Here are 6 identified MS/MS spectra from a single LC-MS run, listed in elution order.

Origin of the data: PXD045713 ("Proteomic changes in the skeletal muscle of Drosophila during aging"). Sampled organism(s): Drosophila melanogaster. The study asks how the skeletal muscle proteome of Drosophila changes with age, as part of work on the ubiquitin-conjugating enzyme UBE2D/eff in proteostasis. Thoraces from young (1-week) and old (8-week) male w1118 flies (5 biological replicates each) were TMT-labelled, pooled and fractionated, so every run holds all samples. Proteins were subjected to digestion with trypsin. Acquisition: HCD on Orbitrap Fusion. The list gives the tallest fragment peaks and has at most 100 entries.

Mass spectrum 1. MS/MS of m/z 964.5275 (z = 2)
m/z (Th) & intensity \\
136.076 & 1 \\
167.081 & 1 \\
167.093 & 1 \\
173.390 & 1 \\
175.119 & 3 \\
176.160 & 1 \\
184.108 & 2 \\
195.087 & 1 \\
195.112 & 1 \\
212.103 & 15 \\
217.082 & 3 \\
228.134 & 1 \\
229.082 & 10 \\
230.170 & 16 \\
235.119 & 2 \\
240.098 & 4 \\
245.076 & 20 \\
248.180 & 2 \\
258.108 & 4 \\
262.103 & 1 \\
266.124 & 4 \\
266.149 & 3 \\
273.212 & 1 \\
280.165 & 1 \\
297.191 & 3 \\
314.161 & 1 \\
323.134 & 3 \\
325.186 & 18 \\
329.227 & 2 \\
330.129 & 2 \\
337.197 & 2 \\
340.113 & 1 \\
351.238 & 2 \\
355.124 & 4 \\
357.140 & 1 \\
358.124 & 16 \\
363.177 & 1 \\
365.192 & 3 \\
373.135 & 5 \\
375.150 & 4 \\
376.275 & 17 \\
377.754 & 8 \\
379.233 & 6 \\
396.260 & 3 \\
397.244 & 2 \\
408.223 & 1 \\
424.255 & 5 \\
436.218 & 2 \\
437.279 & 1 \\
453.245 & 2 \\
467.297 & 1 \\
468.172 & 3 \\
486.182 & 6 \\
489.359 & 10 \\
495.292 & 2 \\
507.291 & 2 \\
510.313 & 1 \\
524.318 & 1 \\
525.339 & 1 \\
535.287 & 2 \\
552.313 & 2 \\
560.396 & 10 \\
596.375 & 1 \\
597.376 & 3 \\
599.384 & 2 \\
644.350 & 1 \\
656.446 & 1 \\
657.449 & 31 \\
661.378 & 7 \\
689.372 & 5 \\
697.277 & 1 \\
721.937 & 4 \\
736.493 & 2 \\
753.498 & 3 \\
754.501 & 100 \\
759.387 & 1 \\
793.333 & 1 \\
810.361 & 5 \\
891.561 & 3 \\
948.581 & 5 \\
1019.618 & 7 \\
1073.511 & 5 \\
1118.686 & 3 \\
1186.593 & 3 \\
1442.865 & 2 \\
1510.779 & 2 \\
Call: [+42.0106]-ADEQPNLVAGHPPALK[+229.1629] - near certain, 99%
Calculated monoisotopic mass: 1927.0366 Da
Explained intensity: 79%
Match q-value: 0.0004
Fragment matches: 167.093 (GH-CO internal); 184.108 (PN-CO internal); 195.087 (GH internal); 195.112 (PP internal); 212.103 (PN internal); 217.082 (DE-CO internal); 228.134 (NL internal); 229.082 (b2); 230.170 (intact tag); 235.119 (HP internal); 240.098 (EQ-H2O internal); 245.076 (DE internal); 258.108 (EQ internal); 266.124 (AGH internal); 266.149 (PPA internal); 325.186 (PNL internal); 330.129 (a3); 340.113 (b3-H2O); 355.124 (DEQ-H2O internal); 358.124 (b3); 363.177 (AGHP internal); 365.192 (VAGH internal); 373.135 (DEQ internal); 376.275 (y1); 379.233 (PPAL internal); 424.255 (PNLV internal); 453.245 (QPNL internal); 468.172 (b4-H2O); 486.182 (b4); 489.359 (y2); 495.292 (PNLVA internal); 510.313 (y8²⁺); 552.313 (PNLVAG internal); 560.396 (y3); 657.449 (y4); 697.277 (b6); 721.937 (y12²⁺); 754.501 (y5); 793.333 (b7-NH3); 810.361 (b7); 891.561 (y6); 948.581 (y7); 1019.618 (y8); 1118.686 (y9); 1442.865 (y12)

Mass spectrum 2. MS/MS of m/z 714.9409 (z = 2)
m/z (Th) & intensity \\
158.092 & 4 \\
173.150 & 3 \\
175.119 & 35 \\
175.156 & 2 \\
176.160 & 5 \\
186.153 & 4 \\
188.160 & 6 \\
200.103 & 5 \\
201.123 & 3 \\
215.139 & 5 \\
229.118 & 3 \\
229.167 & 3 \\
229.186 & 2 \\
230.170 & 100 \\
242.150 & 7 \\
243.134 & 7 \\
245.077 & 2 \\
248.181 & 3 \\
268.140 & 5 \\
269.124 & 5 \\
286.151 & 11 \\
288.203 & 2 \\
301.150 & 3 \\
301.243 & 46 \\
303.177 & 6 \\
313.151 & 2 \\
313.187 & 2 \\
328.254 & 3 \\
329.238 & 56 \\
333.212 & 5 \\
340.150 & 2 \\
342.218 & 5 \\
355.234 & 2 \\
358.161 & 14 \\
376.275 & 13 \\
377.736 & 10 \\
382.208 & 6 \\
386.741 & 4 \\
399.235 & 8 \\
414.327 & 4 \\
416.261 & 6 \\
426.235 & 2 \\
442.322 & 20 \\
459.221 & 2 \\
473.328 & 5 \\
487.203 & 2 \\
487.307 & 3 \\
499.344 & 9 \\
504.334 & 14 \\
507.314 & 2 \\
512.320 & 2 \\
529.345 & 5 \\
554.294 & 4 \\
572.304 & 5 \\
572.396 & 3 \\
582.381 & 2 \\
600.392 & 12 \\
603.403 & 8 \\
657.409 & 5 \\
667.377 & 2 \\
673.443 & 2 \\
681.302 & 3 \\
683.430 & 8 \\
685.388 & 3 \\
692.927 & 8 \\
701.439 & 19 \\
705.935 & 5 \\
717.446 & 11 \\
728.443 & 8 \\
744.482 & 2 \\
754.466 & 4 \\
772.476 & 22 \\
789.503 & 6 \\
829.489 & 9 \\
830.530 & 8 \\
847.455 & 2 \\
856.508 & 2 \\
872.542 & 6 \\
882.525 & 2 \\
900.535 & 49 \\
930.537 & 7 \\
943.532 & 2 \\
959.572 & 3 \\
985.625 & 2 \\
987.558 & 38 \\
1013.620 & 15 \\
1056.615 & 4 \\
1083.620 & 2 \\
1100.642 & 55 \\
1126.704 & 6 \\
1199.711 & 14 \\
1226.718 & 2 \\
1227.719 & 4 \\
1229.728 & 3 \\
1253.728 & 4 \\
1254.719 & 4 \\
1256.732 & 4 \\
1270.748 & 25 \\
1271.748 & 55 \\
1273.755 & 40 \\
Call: [+229.1629]-VLGTTAQILQR - near certain, 99%
Calculated monoisotopic mass: 1427.8663 Da
Explained intensity: 62%
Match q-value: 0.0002
Fragment matches: 158.092 (y1-NH3); 175.119 (y1); 200.103 (AQ internal); 230.170 (intact tag); 242.150 (QI internal); 286.151 (y2-NH3); 301.150 (TAQ internal); 301.243 (a1); 303.177 (y2); 313.187 (AQI internal); 329.238 (b1); 355.234 (QIL internal); 399.235 (y3-NH3); 414.327 (a2); 416.261 (y3); 442.322 (b2); 499.344 (b3); 512.320 (y4-NH3); 529.345 (y4); 572.396 (a4); 582.381 (b4-H2O); 600.392 (b4); 657.409 (y5); 673.443 (a5); 683.430 (b5-H2O); 701.439 (b5); 705.935 (precursor-H2O²⁺); 728.443 (y6); 744.482 (a6); 754.466 (b6-H2O); 772.476 (b6); 829.489 (y7); 872.542 (a7); 882.525 (b7-H2O); 900.535 (b7); 930.537 (y8); 985.625 (a8); 987.558 (y9); 1013.620 (b8); 1083.620 (y10-NH3); 1100.642 (y10); 1126.704 (b9)

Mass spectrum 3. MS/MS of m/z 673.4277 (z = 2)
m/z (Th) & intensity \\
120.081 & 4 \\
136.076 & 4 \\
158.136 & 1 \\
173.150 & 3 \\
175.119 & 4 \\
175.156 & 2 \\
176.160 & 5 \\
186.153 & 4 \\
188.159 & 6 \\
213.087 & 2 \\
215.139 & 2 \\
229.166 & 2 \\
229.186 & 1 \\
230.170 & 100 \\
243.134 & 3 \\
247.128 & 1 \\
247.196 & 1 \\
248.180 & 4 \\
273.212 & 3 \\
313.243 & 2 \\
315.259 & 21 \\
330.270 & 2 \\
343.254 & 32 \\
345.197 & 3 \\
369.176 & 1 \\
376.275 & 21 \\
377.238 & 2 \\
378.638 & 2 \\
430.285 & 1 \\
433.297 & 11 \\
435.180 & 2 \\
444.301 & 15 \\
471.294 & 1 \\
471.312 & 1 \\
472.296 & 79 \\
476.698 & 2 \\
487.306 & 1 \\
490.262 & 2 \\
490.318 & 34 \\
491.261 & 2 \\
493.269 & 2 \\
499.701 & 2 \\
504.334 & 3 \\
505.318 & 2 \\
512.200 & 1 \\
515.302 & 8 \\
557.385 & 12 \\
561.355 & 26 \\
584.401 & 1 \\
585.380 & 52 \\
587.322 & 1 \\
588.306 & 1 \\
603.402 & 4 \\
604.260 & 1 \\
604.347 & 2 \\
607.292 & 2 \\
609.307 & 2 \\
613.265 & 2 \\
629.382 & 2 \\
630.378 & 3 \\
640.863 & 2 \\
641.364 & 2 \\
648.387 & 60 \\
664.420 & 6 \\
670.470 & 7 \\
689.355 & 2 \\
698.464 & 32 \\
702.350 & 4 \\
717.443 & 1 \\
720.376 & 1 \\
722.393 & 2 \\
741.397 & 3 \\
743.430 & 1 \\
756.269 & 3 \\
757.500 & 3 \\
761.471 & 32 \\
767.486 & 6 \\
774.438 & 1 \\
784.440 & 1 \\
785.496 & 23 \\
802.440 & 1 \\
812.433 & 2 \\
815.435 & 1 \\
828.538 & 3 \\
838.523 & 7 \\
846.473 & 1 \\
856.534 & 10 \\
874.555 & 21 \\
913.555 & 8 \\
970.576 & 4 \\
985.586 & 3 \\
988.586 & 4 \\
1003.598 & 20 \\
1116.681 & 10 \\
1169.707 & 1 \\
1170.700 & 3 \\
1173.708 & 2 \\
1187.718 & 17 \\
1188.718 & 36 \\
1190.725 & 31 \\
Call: [+229.1629]-LELLSAGGK[+229.1629] - near certain, 99%
Calculated monoisotopic mass: 1344.8382 Da
Explained intensity: 73%
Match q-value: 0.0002
Fragment matches: 215.139 (EL-CO internal); 230.170 (intact tag); 243.134 (EL internal); 315.259 (a1); 343.254 (b1); 376.275 (y1); 433.297 (y2); 444.301 (a2); 472.296 (b2); 490.318 (y3); 557.385 (a3); 561.355 (y4); 585.380 (b3); 630.378 (y5-H2O); 648.387 (y5); 664.420 (precursor-H2O²⁺); 670.470 (a4); 698.464 (b4); 757.500 (a5); 761.471 (y6); 767.486 (b5-H2O); 785.496 (b5); 828.538 (a6); 838.523 (b6-H2O); 856.534 (b6); 874.555 (y7); 913.555 (b7); 970.576 (b8); 985.586 (y8-H2O); 1003.598 (y8)

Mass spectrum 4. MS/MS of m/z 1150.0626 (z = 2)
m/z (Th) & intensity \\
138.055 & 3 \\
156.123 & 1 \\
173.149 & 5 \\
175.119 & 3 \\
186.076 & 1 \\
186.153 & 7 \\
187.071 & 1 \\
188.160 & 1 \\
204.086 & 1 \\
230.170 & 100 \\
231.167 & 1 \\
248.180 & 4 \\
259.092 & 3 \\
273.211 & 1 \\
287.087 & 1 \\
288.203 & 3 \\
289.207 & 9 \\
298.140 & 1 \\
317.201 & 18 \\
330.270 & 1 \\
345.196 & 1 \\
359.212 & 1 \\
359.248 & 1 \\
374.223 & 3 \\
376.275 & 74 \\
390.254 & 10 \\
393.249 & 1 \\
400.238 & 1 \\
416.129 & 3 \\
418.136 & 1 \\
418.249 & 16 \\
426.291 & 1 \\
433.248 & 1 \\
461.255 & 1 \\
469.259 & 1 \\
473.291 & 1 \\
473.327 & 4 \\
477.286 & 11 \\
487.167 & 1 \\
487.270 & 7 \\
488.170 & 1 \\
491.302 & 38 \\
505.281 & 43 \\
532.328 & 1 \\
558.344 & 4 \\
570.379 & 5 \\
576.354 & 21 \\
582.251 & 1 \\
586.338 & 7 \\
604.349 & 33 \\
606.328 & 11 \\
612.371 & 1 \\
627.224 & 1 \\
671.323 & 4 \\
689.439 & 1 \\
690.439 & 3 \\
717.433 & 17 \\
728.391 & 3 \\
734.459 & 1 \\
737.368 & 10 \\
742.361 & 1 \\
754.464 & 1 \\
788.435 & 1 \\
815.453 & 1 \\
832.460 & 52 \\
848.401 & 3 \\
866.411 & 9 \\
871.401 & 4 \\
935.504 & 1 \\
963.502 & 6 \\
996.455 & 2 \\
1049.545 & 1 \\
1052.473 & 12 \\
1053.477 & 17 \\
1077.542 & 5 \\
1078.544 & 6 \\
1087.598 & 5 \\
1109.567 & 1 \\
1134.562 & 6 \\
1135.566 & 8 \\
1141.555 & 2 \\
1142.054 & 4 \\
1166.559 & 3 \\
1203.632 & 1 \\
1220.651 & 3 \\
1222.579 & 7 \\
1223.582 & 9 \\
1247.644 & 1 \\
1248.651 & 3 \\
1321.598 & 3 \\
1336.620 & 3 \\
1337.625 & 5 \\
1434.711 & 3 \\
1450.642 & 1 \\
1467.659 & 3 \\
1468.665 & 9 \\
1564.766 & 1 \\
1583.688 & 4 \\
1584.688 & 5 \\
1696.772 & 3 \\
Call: [+229.1629]-STSVLDMNGLGEEMDDK[+229.1629] - near certain, 99%
Calculated monoisotopic mass: 2298.1125 Da
Explained intensity: 77%
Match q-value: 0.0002
Fragment matches: 187.071 (GE internal); 230.170 (intact tag); 259.092 (EE internal); 289.207 (a1); 317.201 (b1); 359.248 (y1-NH3); 376.275 (y1); 390.254 (a2); 400.238 (b2-H2O); 418.136 (DMNG internal); 418.249 (b2); 473.291 (y2-H2O); 477.286 (a3); 487.270 (b3-H2O); 491.302 (y2); 505.281 (b3); 576.354 (a4); 586.338 (b4-H2O); 604.349 (b4); 606.328 (y3); 689.439 (a5); 717.433 (b5); 737.368 (y4); 832.460 (b6); 866.411 (y5); 935.504 (a7); 963.502 (b7); 1049.545 (a8); 1052.473 (y7); 1077.542 (b8); 1078.544 (b8 isotope); 1134.562 (b9); 1141.555 (precursor-NH3²⁺); 1142.054 (precursor-NH3²⁺ isotope); 1222.579 (y9); 1223.582 (y9 isotope); 1247.644 (b10); 1336.620 (y10); 1450.642 (y11-NH3); 1467.659 (y11)

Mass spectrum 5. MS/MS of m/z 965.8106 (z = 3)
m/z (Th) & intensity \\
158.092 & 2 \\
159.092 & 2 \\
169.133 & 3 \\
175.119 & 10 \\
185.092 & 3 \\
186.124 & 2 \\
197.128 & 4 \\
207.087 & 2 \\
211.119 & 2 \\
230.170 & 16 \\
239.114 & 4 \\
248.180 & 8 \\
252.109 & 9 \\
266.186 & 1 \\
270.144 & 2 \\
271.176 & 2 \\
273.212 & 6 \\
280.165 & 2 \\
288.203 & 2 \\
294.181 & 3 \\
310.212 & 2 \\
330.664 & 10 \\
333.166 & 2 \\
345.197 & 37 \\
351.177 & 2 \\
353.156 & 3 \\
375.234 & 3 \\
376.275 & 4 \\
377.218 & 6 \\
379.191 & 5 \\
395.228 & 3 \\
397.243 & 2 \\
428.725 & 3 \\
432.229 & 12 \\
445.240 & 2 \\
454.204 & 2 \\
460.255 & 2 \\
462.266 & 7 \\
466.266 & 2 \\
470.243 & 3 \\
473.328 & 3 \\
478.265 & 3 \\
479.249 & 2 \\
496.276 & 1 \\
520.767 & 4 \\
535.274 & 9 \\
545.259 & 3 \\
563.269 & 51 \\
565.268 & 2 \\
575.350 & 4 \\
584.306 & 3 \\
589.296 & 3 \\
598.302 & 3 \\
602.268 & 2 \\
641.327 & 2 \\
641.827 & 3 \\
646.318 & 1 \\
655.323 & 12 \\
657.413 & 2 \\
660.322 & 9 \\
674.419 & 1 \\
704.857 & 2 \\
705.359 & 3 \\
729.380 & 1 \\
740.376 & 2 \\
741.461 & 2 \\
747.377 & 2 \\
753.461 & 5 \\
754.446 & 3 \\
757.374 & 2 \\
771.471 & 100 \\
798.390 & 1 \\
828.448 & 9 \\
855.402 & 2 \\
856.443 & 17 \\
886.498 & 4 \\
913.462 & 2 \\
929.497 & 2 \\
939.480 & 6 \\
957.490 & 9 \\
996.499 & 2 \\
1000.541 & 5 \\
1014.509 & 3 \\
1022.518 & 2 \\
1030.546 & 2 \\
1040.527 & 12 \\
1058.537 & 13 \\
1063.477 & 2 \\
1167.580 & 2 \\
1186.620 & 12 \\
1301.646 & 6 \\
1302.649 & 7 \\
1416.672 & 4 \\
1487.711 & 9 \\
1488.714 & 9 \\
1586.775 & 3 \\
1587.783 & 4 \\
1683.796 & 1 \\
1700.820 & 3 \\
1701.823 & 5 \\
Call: [+229.1629]-DSMPPVTTHNVADDWNDPVLSSIR - near certain, 99%
Calculated monoisotopic mass: 2894.4072 Da
Explained intensity: 83%
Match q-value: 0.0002
Fragment matches: 158.092 (y1-NH3); 159.092 (imm W); 169.133 (PV-CO internal); 175.119 (y1); 197.128 (PV internal); 211.119 (TH-CO internal); 230.170 (intact tag); 239.114 (TH internal); 252.109 (HN internal); 271.176 (y2-NH3); 288.203 (y2); 294.181 (PPV internal); 310.212 (PVL internal); 345.197 (b1); 351.177 (HNV internal); 353.156 (THN internal); 375.234 (y3); 395.228 (PPVT internal); 397.243 (PVLS internal); 432.229 (b2); 445.240 (y4-NH3); 454.204 (TTHN internal); 462.266 (y4); 496.276 (PPVTT internal); 535.274 (a3); 545.259 (b3-H2O); 563.269 (b3); 575.350 (y5); 589.296 (b9-H2O²⁺); 598.302 (b9²⁺); 646.318 (b10-H2O²⁺); 655.323 (b10²⁺); 660.322 (b4); 674.419 (y6); 704.857 (b11²⁺); 705.359 (b11²⁺ isotope); 729.380 (a5); 740.376 (b12²⁺); 753.461 (y7-H2O); 754.446 (y7-NH3); 757.374 (b5); 771.471 (y7); 828.448 (a6); 855.402 (b14²⁺); 856.443 (b6); 886.498 (y8); 929.497 (a7); 939.480 (b7-H2O); 957.490 (b7); 1000.541 (y9); 1030.546 (a8); 1040.527 (b8-H2O); 1058.537 (b8); 1186.620 (y10); 1301.646 (y11); 1302.649 (y11 isotope); 1416.672 (y12); 1487.711 (y13); 1488.714 (y13 isotope); 1586.775 (y14); 1587.783 (y14 isotope); 1683.796 (y15-NH3); 1700.820 (y15); 1701.823 (y15 isotope)

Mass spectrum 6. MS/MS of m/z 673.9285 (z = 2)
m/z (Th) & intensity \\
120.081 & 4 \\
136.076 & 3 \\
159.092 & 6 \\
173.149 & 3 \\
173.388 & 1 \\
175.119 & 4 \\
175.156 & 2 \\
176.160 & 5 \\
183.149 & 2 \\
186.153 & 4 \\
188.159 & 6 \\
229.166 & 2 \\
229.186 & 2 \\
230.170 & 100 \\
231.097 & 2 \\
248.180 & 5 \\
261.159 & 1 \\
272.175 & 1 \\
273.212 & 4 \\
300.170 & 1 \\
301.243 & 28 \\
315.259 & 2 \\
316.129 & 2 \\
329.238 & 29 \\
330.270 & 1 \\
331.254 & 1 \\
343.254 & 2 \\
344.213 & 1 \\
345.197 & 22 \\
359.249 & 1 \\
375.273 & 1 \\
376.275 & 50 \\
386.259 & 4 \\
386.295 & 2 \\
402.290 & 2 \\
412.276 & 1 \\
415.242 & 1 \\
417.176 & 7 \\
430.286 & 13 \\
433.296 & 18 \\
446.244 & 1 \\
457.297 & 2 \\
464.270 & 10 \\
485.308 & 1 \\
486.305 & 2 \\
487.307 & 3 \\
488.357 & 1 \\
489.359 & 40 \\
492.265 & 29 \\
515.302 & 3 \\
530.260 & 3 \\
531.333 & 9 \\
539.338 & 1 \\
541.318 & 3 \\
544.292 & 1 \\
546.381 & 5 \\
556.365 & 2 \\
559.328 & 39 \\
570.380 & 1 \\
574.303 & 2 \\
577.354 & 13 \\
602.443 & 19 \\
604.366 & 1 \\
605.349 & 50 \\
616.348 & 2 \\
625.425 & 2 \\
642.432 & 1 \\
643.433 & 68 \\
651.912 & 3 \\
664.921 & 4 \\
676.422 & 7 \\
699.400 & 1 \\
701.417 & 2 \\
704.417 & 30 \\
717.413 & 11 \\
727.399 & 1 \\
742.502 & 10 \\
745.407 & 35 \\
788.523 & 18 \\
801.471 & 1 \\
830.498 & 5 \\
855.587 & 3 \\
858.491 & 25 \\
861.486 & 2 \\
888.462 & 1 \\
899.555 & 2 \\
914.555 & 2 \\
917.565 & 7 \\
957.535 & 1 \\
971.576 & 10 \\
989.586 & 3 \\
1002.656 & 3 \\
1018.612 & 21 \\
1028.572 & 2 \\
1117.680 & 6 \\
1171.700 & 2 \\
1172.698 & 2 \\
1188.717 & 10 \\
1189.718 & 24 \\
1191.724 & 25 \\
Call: [+229.1629]-DFLVPIGK[+229.1629] - near certain, 99%
Calculated monoisotopic mass: 1345.8375 Da
Explained intensity: 47%
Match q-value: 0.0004
Fragment matches: 120.081 (imm F); 230.170 (intact tag); 345.197 (b1); 359.249 (y1-NH3); 376.275 (y1); 433.296 (y2); 464.270 (a2); 492.265 (b2); 546.381 (y3); 577.354 (a3); 605.349 (b3); 625.425 (y4-H2O); 643.433 (y4); 664.921 (precursor-H2O²⁺); 676.422 (a4); 704.417 (b4); 742.502 (y5); 801.471 (b5); 855.587 (y6); 914.555 (b6); 971.576 (b7); 1002.656 (y7)